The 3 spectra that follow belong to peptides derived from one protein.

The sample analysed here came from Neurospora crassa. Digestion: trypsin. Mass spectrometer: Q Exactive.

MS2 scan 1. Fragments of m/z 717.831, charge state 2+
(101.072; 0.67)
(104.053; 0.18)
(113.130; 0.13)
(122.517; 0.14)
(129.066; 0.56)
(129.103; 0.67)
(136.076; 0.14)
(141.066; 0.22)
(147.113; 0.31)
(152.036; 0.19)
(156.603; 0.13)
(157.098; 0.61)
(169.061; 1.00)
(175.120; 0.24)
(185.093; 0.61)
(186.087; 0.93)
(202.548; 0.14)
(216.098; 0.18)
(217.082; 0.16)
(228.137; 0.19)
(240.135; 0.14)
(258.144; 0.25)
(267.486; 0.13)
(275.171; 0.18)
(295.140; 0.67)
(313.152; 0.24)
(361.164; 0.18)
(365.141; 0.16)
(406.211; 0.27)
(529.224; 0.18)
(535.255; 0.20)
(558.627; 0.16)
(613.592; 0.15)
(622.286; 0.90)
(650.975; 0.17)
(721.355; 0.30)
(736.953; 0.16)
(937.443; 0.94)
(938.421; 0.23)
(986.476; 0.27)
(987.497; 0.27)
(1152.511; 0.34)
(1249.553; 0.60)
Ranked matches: {"GQPSQSEVSEMQK": "99%"}
Annotation: 101.07 is imm(Q), 104.05 is imm(M), 129.10 is y1-H2O, 147.11 is y1, 157.10 is PS-CO internal, 169.06 is b2-NH3, 185.09 is PS internal, 186.09 is b2, 216.10 is SQ internal, 217.08 is SE internal, 258.14 is y2-NH3, 275.17 is y2, 295.14 is QPS-H2O internal, 313.15 is QPS internal, 406.21 is y3, 529.22 is PSQSE internal, 535.26 is y4, 622.29 is y5, 721.36 is y6, 1152.51 is y10

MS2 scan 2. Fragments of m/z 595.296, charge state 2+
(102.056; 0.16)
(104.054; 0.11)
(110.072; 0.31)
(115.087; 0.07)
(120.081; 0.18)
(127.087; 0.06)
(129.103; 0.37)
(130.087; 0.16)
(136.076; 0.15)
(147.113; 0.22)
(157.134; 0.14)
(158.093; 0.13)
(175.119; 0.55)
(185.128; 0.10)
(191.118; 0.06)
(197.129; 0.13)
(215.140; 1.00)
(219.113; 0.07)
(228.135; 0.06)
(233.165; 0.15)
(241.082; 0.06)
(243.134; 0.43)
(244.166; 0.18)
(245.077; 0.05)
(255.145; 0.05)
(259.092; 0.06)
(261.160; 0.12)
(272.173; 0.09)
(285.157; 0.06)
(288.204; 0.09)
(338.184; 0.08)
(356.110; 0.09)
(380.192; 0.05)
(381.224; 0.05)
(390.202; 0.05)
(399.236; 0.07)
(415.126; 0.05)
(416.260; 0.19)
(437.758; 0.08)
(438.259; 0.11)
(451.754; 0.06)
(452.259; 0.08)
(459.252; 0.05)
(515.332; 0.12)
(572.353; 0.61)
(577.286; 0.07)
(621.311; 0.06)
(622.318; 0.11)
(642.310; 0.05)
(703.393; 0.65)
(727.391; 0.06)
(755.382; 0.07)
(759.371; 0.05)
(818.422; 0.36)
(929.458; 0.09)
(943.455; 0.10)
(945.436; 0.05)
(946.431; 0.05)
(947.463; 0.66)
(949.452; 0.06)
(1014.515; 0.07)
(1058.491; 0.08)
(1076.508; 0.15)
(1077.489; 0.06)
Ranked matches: {"LEEDMGVQIR": "99%"}
Annotation: 102.06 is imm(E), 104.05 is imm(M), 158.09 is y1-NH3, 175.12 is y1, 215.14 is a2, 228.14 is VQ internal, 241.08 is EE-H2O internal, 243.13 is b2, 245.08 is ED internal, 259.09 is EE internal, 285.16 is GVQ internal, 288.20 is y2, 399.24 is y3-NH3, 416.26 is y3, 515.33 is y4, 572.35 is y5, 703.39 is y6, 818.42 is y7, 929.46 is y8-H2O, 947.46 is y8, 1058.49 is y9-H2O, 1076.51 is y9

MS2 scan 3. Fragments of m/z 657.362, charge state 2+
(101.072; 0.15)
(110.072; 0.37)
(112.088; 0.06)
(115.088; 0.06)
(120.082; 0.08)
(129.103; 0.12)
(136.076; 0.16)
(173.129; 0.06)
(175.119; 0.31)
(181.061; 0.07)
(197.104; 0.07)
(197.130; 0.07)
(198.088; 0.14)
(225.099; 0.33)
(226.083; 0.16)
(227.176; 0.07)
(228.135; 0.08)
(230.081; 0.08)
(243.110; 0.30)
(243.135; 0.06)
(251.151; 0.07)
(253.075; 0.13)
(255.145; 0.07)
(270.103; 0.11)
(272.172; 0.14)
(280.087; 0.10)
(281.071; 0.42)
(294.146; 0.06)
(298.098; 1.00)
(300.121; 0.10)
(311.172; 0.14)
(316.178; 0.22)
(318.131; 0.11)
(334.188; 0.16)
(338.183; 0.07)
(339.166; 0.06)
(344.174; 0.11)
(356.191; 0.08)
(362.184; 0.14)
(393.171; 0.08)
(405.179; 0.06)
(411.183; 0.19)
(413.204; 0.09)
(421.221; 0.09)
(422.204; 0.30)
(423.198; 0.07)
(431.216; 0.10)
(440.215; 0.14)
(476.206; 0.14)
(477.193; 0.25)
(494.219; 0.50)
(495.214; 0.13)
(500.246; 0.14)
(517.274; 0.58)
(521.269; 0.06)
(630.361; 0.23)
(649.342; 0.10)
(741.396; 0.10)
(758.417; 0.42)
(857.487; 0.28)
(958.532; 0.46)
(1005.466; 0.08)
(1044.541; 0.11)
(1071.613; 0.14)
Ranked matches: {"QNITVQIPSSAR": "99%"}
Annotation: 101.07 is a1, 112.09 is imm(R-NH3), 175.12 is y1, 225.10 is b2-H2O, 226.08 is b2-NH3, 243.11 is b2, 338.18 is b3-H2O, 339.17 is b3-NH3, 356.19 is b3, 440.22 is b4-NH3, 500.25 is y5-NH3, 517.27 is y5, 630.36 is y6, 741.40 is y7-NH3, 758.42 is y7, 857.49 is y8, 958.53 is y9, 1071.61 is y10

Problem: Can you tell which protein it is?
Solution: RNA binding effector protein Scp160 (NCU03897, V5IM50).

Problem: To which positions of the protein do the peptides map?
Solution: QNITVQIPSSAR (208-219), LEEDMGVQIR (316-325), GQPSQSEVSEMQK (598-610).

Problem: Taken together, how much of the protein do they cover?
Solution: 3% coverage, from 35 of 1283 residues.